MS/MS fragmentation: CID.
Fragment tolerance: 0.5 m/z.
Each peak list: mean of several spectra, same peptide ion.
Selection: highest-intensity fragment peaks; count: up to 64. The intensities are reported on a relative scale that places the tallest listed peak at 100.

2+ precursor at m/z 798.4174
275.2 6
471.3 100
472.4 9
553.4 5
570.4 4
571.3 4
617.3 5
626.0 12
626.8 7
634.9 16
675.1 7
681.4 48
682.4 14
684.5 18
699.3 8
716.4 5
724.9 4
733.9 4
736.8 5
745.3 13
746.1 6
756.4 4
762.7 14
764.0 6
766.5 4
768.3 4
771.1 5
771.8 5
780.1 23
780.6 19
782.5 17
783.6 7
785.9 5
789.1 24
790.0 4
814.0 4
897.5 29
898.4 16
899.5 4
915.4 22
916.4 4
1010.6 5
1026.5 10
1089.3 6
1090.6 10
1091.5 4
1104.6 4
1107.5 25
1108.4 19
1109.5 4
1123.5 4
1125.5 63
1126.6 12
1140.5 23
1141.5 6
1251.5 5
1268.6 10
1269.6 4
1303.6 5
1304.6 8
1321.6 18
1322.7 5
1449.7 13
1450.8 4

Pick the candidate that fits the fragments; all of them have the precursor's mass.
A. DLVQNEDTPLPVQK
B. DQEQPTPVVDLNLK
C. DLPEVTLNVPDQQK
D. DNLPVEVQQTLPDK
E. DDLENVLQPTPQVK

Candidate A, DLVQNEDTPLPVQK. Matched b and y ions stand at 17 for A, 4 for B, 8 for C, 2 for D and 5 for E.

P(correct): 99%
Marked peaks: 471.3 = y4; 1125.5 = b10; 681.4 = y6; 897.5 = y8; 1107.5 = b10-H2O; 1140.5 = y10; 915.4 = b8; 1108.4 = b10-H2O M+1; 684.5 = y12++; 1321.6 = b12; 782.5 = y7; 634.9 = y11++; 682.4 = y6 M+1; 1449.7 = b13; 1126.6 = b10 M+1; 626.0 = y11-H2O++; 1026.5 = y9; 1268.6 = y11; 472.4 = y4 M+1; 699.3 = b6; 1304.6 = b12-NH3; 783.6 = y7 M+1; 1141.5 = y10 M+1; 275.2 = y2; 1251.5 = y11-NH3; 1322.7 = b12 M+1; 1303.6 = b12-H2O; 1269.6 = y11 M+1; 916.4 = b8 M+1; 1450.8 = b13 M+1; 570.4 = b5; 1123.5 = y10-NH3